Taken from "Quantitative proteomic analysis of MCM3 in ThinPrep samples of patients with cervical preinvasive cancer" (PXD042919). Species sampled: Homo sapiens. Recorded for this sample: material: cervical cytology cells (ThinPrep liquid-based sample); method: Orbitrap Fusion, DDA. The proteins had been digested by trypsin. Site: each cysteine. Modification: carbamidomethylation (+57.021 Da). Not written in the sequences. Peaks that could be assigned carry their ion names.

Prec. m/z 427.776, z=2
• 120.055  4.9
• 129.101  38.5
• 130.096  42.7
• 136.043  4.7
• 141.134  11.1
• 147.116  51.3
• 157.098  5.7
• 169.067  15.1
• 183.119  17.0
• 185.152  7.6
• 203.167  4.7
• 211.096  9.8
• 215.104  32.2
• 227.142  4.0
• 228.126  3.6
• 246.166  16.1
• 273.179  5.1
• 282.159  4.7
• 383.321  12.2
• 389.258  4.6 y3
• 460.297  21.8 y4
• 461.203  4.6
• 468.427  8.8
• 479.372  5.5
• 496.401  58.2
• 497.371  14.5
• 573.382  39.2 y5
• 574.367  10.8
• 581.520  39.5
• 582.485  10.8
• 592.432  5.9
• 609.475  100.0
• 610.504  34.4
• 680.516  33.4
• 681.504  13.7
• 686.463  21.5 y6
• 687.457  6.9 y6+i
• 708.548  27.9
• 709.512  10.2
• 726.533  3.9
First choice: APIIAVTR[+14.0157]
P(correct): 40%
Measured neutral mass: 853.537 Da